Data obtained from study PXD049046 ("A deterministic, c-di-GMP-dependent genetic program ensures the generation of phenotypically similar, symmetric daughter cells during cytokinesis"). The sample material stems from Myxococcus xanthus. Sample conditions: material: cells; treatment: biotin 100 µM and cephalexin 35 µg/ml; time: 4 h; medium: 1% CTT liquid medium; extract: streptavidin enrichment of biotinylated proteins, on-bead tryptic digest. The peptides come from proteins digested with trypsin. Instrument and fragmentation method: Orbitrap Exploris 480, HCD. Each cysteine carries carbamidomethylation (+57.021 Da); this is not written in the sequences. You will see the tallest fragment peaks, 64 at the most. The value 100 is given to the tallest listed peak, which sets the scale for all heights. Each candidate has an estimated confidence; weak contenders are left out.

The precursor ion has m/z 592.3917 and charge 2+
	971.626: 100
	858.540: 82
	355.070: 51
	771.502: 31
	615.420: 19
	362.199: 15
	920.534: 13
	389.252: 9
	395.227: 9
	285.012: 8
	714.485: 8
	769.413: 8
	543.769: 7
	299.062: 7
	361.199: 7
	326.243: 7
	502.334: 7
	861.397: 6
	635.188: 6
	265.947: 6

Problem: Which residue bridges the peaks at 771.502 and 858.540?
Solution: The separation is 87.038, consistent with serine (S) at residue mass 87.032.

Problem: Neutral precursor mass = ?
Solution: Taking the proton mass 1.00728 off the m/z and then multiplying by 2 gives 1182.769 Da.

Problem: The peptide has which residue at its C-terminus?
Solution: Residue: arginine (R).

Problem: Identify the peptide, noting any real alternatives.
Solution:
#1 VIISGVLILTR	0.99

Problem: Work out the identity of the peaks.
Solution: y3 = 389.252, y4 = 502.334, y5 = 615.420, y6 = 714.485, y7 = 771.502, y8 = 858.540, y9 = 971.626, b3 = 326.243

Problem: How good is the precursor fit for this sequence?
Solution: The mass error is -1.0 ppm, as the calculated m/z is 592.3923.